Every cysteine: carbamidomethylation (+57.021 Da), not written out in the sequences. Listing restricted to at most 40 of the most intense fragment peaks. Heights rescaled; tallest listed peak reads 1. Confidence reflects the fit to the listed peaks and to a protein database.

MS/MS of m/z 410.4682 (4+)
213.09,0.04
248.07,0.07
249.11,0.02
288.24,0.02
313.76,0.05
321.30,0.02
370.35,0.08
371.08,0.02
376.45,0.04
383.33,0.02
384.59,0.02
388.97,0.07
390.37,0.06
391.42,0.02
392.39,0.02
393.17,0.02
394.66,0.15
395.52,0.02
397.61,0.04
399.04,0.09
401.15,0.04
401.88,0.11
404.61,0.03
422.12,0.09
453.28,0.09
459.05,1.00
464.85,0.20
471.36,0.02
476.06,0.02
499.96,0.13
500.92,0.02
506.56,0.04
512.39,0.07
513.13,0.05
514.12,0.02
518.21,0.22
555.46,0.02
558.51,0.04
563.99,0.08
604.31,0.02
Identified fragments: 401.15 -> y3, 499.96 -> y9 2+, 563.99 -> y10 2+, 464.85 -> y12 3+, 518.21 -> y13 3+, 248.07 -> b2, 513.13 -> b4, 399.04 -> b7 2+, 422.12 -> y7 2+ or y11 3+, 459.05 -> y12-H2O 3+ or y12-NH3 3+, 514.12 -> b4 isotope
Shortlist:
1) SCQHQGVRTPSLLR - near certain
Modified residues: only the fixed ones
Intensity explained: 63%
Backbone bonds with an ion: 6 of 13

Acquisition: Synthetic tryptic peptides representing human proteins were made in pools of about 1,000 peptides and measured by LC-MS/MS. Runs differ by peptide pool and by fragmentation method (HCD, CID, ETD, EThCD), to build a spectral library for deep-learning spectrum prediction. The sample: run type: standard; material: synthetic tryptic peptide pool. The instrument was Orbitrap Fusion ETD, and the fragmentation method was CID. Low-resolution MS/MS; allow 0.5 m/z on fragment masses. Sample: chemically synthesised peptides.